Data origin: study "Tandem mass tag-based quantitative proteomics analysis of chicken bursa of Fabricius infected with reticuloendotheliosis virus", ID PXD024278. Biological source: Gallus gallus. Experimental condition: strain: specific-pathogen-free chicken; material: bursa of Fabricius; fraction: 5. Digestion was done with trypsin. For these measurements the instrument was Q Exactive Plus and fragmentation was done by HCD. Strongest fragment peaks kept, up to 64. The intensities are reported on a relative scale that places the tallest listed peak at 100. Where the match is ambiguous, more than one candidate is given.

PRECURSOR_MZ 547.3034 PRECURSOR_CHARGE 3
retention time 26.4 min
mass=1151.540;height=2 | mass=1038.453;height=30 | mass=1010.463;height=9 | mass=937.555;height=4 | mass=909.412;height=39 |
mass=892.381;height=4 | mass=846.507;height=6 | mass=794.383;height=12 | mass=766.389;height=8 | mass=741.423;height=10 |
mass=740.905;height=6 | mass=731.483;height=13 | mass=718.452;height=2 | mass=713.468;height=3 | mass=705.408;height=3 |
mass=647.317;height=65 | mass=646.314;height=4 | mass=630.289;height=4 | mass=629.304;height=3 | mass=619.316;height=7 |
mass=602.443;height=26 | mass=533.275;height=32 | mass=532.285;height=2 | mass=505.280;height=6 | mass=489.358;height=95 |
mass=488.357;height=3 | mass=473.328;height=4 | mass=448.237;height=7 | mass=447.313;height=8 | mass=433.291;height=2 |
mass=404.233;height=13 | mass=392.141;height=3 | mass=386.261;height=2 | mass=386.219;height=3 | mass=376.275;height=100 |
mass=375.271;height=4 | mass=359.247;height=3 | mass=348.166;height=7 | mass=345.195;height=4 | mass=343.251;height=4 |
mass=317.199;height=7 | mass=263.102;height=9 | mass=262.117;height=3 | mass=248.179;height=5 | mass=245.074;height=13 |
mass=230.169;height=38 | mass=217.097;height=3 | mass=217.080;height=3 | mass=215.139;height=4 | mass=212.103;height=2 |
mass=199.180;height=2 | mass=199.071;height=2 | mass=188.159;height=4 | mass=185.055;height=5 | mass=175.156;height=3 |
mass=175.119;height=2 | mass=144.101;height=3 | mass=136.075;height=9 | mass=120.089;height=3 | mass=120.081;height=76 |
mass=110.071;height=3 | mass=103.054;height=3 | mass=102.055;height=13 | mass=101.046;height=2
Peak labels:
m/z 102.055: imm E
m/z 120.081: imm F
m/z 199.071: internal-SE-H2O
m/z 217.080: internal-SE
m/z 230.169: cleaved tag
m/z 245.074: internal-DE
m/z 262.117: internal-NF
m/z 263.102: internal-FD
m/z 317.199: b1
m/z 359.247: y1-NH3
m/z 376.275: y1
m/z 386.219: b2-H2O
m/z 392.141: internal-FDE
m/z 404.233: b2
m/z 489.358: y2
m/z 505.280: a3
m/z 533.275: b3
m/z 602.443: y3
m/z 629.304: b4-H2O
m/z 630.289: b4-NH3
m/z 647.317: b4
m/z 713.468: y4-H2O
m/z 731.483: y4
m/z 766.389: a5
m/z 794.383: b5
m/z 846.507: y5
m/z 892.381: b6-NH3
m/z 909.412: b6
m/z 1010.463: a7
m/z 1038.453: b7
m/z 1151.540: b8
Peptide candidates:
1. [+229.1629]-SSENFDELLK[+229.1629] - 99%
Monoisotopic mass: 1638.8870 Da
Backbone bonds with an ion: 9 of 9
Residues the ladder does not order: none